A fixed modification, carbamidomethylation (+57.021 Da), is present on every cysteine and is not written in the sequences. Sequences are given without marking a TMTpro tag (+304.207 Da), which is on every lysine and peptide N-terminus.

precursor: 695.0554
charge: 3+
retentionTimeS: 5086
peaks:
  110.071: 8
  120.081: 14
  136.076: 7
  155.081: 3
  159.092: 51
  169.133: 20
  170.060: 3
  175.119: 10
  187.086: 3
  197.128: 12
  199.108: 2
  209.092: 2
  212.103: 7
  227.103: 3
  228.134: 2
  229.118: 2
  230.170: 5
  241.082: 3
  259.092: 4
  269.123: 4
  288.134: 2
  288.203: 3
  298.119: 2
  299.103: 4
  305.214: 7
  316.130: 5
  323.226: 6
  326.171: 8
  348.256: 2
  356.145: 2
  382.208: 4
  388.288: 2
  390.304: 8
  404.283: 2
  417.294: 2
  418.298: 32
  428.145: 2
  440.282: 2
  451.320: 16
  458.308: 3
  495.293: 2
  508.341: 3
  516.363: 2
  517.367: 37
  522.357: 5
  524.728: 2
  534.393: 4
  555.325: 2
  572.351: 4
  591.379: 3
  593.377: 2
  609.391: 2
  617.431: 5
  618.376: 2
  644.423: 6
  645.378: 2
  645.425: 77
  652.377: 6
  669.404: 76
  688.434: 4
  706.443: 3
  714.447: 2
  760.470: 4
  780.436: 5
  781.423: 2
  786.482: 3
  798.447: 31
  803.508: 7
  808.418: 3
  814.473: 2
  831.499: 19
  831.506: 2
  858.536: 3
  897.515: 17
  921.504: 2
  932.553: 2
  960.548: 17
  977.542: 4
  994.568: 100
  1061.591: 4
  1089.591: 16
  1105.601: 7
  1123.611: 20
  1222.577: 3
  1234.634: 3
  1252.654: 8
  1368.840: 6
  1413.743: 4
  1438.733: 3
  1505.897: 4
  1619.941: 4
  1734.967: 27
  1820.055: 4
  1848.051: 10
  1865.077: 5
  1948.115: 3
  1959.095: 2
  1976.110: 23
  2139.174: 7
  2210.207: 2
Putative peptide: IVQWEEPVEPNGLIR 99%
Calculated mass: 2082.1434 Da; Precursor mass error: +0.5 ppm; Intensity explained: 72%; Observed mass: 2082.144 Da; Peptide ends: one end was not made by the enzyme
Fragment assignments: 175.12 is y1, 288.20 is y2, 458.31 is y4, 572.35 is y5, 669.40 is y6, 798.45 is y7, 897.52 is y8, 994.57 is y9, 1123.61 is y10, 1252.65 is y11, 1438.73 is y12, 418.30 is b1, 517.37 is b2, 645.43 is b3, 831.51 is b4, 960.55 is b5, 1089.59 is b6, 555.33 is y5-NH3, 652.38 is y6-NH3, 780.44 is y7-H2O, 781.42 is y7-NH3, 977.54 is y9-NH3, 1105.60 is y10-H2O, 1234.63 is y11-H2O, 814.47 is b4-NH3, 390.30 is a1, 617.43 is a3, 803.51 is a4, 932.55 is a5, 1061.59 is a6, 169.13 is internal PV-CO, 197.13 is internal PV, 199.11 is internal EP-CO, 209.09 is internal EP-H2O, 212.10 is internal PN, 227.10 is internal EP, 228.13 is internal VQ, 229.12 is internal VE, 241.08 is internal EE-H2O, 259.09 is internal EE, 269.12 is internal PNG, 288.13 is internal WE-CO, 298.12 is internal WE-H2O, 316.13 is internal WE, 326.17 is internal EPV, 356.15 is internal EEP, 382.21 is internal PNGL, 495.29 is internal PNGLI, 159.09 is immonium W, 305.21 is whole tag

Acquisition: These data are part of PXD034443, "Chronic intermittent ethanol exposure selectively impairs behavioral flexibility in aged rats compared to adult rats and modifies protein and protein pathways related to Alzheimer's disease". Sample: Rattus norvegicus. Conditions of this sample: material: hippocampus; time: young adult (8 weeks old at start); tmt mix: ethanol gavage and water gavage rats; fraction: 23. Proteins were digested with trypsin. Instrument used: Q Exactive HF.